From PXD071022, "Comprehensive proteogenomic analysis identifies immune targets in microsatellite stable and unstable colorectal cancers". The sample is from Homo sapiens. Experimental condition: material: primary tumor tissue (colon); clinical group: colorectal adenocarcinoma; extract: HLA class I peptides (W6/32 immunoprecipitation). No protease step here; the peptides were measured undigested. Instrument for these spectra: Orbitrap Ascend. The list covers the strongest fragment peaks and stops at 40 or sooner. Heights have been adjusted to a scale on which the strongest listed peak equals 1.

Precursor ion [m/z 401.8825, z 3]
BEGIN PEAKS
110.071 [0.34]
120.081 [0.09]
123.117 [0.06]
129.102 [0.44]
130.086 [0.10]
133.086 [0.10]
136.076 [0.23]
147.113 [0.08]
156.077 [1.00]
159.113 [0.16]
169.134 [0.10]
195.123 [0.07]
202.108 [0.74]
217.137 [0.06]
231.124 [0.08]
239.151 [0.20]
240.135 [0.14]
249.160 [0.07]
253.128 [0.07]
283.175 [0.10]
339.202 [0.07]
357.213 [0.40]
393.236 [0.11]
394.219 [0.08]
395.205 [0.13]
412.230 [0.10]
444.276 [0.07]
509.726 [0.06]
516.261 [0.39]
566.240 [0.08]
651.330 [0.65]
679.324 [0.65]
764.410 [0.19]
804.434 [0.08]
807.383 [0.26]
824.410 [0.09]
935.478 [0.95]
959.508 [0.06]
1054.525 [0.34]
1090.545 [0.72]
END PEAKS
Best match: IMRDYIQKH
Chance of being right: 99%
Monoisotopic mass: 1202.6230 Da
Mass error: +2.2 ppm
Explained intensity: 46%
Backbone bonds with an ion: 6 of 8
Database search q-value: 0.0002
Observed mass: 1202.626 Da
Residues the ladder does not order: R3-D4, Q7-K8
Peaks accounted for: 110.071 -> imm(H), 136.076 -> imm(Y), 156.077 -> y1, 217.137 -> a2, 394.219 -> y3-18, 395.205 -> y3-17, 412.230 -> y3, 516.261 -> b4, 566.240 -> internal-MRDY, 651.330 -> a5, 679.324 -> b5, 959.508 -> y7, 1090.545 -> y8